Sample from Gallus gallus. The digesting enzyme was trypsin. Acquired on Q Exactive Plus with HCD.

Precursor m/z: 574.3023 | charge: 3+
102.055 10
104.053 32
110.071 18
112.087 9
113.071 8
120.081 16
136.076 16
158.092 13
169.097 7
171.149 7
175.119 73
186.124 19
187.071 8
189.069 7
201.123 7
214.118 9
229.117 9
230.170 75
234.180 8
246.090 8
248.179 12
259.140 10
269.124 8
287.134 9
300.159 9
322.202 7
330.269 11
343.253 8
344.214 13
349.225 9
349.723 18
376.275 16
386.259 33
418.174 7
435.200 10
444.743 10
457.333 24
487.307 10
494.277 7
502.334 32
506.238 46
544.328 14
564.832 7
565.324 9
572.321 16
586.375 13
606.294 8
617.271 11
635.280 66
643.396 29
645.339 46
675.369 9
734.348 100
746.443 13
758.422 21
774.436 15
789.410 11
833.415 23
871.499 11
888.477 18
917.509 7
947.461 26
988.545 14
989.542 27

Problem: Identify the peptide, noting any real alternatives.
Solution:
1. VK[TMT6plex]EGMNVVEAMER: near certain, 99%

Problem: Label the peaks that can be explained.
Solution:
102.055	imm. E
104.053	imm. M
112.087	imm. R-17
158.092	y1-17
175.119	y1
186.124	NV-28 internal
187.071	EG internal
189.069	GM internal
201.123	VE-28 internal
214.118	NV internal
229.117	VE internal
230.170	whole tag
246.090	MN internal
287.134	y2-17
322.202	b4^2
418.174	y3-17
435.200	y3
444.743	b6^2
457.333	b2
487.307	K[TMT6plex]E internal
494.277	b7^2
506.238	y4
544.328	K[TMT6plex]EG internal
586.375	b3
617.271	y5-18
635.280	y5
643.396	b4
675.369	K[TMT6plex]EGM internal
734.348	y6
746.443	a5
774.436	b5
833.415	y7
888.477	b6
947.461	y8

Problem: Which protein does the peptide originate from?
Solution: Peptidyl-prolyl cis-trans isomerase (D0EKR3), residues 132 to 144 (other genes whose proteins hold it: 1).

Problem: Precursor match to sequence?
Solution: The calculated m/z equals 574.3023; accordingly, the error equals 0.0 ppm.